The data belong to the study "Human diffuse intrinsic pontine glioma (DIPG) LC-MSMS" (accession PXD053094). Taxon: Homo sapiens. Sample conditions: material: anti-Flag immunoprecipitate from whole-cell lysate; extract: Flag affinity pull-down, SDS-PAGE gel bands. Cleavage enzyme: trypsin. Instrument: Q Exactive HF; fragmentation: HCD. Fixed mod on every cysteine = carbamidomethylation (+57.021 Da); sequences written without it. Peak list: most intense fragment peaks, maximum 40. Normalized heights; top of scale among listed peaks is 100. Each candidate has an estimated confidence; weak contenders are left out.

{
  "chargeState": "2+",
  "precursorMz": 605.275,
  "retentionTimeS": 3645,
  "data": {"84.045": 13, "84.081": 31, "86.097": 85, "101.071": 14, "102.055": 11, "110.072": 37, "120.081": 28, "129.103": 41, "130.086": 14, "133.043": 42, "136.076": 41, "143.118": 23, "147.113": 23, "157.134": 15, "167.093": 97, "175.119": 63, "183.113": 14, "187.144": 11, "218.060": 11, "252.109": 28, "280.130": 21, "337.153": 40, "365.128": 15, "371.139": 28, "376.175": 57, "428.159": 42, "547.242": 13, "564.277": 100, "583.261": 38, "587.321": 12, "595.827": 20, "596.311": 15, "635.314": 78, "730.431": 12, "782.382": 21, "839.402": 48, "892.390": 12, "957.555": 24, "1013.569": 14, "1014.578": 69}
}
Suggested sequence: [Glu->pyro-Glu]-EVCGFAPYER
Match confidence: 75%
Measured neutral mass: 1208.535 Da
Labelled peaks:
175.119 → y1
564.277 → y4
635.314 → y5
782.382 → y6
839.402 → y7
371.139 → b3
428.159 → b4
84.045 → a1
183.113 → a2
365.128 → CGF internal
102.055 → immonium E
120.081 → immonium F
133.043 → immonium C(cam)
136.076 → immonium Y